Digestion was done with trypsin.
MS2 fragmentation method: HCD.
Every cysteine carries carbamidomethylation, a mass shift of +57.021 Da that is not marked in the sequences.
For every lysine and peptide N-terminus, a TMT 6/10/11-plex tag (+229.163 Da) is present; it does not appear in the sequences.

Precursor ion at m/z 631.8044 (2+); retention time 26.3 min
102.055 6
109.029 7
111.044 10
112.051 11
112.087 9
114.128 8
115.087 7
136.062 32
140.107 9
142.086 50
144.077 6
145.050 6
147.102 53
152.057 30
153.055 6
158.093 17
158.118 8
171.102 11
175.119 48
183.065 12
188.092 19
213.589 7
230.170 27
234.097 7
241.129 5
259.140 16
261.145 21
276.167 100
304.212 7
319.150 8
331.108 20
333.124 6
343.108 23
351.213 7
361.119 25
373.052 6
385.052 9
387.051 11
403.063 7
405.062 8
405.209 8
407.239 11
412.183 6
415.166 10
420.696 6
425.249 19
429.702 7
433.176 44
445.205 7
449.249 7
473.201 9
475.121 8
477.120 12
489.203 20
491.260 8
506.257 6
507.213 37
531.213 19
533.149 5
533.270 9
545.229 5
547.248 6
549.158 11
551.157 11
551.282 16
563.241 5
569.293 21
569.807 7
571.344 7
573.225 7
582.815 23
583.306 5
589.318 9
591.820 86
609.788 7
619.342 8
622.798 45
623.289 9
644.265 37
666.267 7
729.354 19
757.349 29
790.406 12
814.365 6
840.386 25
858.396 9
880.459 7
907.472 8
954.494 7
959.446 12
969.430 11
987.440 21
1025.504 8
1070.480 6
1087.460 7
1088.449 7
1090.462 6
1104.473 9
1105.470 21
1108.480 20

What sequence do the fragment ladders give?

Neutral mass 1261.594 Da (precursor m/z 631.8044, 2+).

With water plus a proton (19.018) as the starting point, the y ladder from the C-terminus reads:
y1 175.119: +156.101 = R
y2 276.167: +101.048 = T
y3 405.209: +129.042 = E
y4 506.257: +101.048 = T
y5 619.342: +113.085 = L/I
y7 790.406: +171.064 = possibly G + N
Difference between MH+ and the last y ion: 472.20 = Y(+79.97) with the terminal +229.16

b ions: N-terminus first, starting mass one proton (1.007):
b1 473.201: +472.194 = Y(+79.97) with the terminal +229.16
b3 644.265: +171.064 = possibly G + N
b4 757.349: +113.084 = L/I
b5 858.396: +101.047 = T
b6 987.440: +129.044 = E
What remains between the final b ion and the whole peptide (MH+, less water)? 257.15 = possibly R + T

Putting the steps together: Y(+79.97)<gap 171.064>LTETR. This is not a full sequence. L = Leu or Ile.

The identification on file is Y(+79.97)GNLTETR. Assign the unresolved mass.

171.064: GN, 171.064 by calculation
Calculated mass 1261.591 Da; observed 1261.594 Da.

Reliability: very strong, 99%
Assigned peaks:
* 102.055 = immonium E
* 112.087 = immonium R-NH3
* 158.093 = y1-NH3
* 175.119 = y1
* 230.170 = tag ion
* 259.140 = y2-NH3
* 276.167 = y2
* 405.209 = y3
* 445.205 = a1
* 473.201 = b1
* 506.257 = y4
* 582.815 = precursor-H3PO4++
* 619.342 = y5
* 622.798 = precursor-H2O++
* 623.289 = precursor-NH3++
* 644.265 = b3
* 729.354 = a4
* 757.349 = b4
* 790.406 = y7
* 840.386 = b5-H2O
* 858.396 = b5
* 959.446 = a6
* 969.430 = b6-H2O
* 987.440 = b6
* 1070.480 = b7-H2O